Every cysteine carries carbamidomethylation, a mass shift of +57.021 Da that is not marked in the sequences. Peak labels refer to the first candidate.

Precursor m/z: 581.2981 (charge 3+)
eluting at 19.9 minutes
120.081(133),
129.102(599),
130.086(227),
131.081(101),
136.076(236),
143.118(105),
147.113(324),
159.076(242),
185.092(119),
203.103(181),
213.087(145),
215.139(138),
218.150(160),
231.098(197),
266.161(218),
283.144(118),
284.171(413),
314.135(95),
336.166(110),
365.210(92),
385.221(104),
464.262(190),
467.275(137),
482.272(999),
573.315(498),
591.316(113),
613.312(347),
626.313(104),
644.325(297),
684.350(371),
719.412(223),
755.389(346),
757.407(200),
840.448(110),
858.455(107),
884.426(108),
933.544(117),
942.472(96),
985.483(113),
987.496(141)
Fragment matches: y4 = 482.27, y1-H2O = 129.10, y2 = 284.17, y6 = 684.35, y5 = 613.31, y7 = 755.39, y1 = 147.11, b6 = 644.33, b2 = 159.08, y1-NH3 = 130.09, y2-H2O = 266.16, b7 = 757.41, internal-TE = 231.10, y4-H2O = 464.26, internal-TE-CO = 203.10, internal-TE-H2O = 213.09, b9 = 987.50, internal-IT = 215.14, y9 = 985.48, internal-PTH = 336.17, b8-H2O = 840.45, y8 = 884.43, b8 = 858.46, y3 = 385.22, b6-H2O = 626.31, a2 = 131.08
Match: TGLDKEITEAAMPTHK
ID confidence: near certain
Mods: none
Chemical formula: C74H124N20O26S
Calculated mass: 1740.8716 Da
Matched intensity: 74%
Bonds covered: 11 of 15
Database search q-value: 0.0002
Source protein: Acetate kinase (ackA, C7GEX0)
Position in protein: 45-60
Measured neutral mass: 1740.872 Da

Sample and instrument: Material from Roseburia intestinalis L1-82 was analysed. The sample: strain: L1-82; genome: PRJNA30005; medium: YCFA with 0.5% acetylated galactoglucomannan; time: mid-exponential phase. Digestion protease: trypsin. Precursors were fragmented using HCD; instrument: Q Exactive.